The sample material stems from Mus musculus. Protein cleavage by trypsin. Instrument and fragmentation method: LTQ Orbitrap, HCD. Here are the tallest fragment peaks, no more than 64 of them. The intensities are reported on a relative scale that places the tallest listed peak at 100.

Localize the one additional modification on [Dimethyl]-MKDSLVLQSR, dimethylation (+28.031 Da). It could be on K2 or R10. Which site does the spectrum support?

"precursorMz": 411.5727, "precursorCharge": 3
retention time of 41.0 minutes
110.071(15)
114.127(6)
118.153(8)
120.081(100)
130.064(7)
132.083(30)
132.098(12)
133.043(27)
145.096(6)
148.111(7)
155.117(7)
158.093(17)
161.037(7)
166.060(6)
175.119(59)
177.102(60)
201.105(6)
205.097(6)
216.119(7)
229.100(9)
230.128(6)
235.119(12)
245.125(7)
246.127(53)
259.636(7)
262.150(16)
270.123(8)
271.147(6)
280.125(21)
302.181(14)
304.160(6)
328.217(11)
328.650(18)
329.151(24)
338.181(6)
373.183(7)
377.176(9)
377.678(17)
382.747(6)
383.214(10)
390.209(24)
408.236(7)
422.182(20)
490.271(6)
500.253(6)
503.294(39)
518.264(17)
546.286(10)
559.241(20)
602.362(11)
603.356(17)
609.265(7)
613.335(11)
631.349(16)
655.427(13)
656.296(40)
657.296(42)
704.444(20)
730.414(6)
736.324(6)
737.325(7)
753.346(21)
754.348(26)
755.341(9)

The site turns out to be K2: [Dimethyl]-MK[Dimethyl]DSLVLQSR. ion(s): y1 at 175.119, y3 at 390.209 and y4 at 503.294 | fits: K2 | does not fit: R10.

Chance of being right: 90%
Assigned peaks:
y1	175.119
y2	262.150
y3	390.209
y4	503.294
y5	602.362
b3^2	216.119
b4	518.264
b4^2	259.636
b5	631.349
b6	730.414
y1-NH3	158.093
y2-NH3	245.125
y3-NH3	373.183
b4-H2O	500.253
b5-H2O	613.335
a1	132.083
a4	490.271
a5	603.356